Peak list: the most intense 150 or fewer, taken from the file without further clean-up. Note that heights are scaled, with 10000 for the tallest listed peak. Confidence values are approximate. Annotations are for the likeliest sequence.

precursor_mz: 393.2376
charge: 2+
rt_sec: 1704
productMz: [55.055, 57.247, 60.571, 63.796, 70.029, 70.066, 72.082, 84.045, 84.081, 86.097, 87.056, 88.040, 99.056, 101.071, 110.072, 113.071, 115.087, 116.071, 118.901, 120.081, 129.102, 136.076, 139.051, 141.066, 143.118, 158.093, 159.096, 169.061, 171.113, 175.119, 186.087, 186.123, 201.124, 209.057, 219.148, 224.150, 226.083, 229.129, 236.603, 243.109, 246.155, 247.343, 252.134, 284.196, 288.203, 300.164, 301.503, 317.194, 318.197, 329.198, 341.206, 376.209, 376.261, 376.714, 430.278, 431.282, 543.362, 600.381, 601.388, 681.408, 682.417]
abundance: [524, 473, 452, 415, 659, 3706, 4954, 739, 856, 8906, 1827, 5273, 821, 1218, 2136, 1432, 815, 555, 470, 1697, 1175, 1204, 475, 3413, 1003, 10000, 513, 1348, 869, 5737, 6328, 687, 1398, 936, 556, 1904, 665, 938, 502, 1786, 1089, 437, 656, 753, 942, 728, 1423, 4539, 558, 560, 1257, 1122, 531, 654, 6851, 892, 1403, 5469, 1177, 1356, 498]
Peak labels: 86.097: imm(L/I), 87.056: a1, 143.118: GL-28 internal, 158.093: a2, 159.096: a2 iso1, 169.061: b2-17, 171.113: GL internal, 175.119: y1, 186.087: b2, 226.083: b3-17, 229.129: y2-17, 243.109: b3, 246.155: y2, 284.196: GLL internal, 300.164: y3-17, 317.194: y3, 318.197: y3 iso1, 430.278: y4, 431.282: y4 iso1, 543.362: y5, 600.381: y6, 601.388: y6 iso1
Sequence: NAGLLAAR (confident)
Chemical formula: C33H60N12O10; Intensity explained: 56%; Cleavages seen: 6 of 7; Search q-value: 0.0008; From protein: N5-carboxyaminoimidazole ribonucleotide mutase (purE, A0ABY6I6W6); Species: Streptomyces peucetius; Residues the ladder does not order: N1-A2

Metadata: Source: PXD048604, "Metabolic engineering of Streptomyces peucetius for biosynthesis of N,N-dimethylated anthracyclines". Derived from Streptomyces peucetius subsp. caesius. The protease here was trypsin. Spectra were recorded on Q Exactive HF using HCD fragmentation.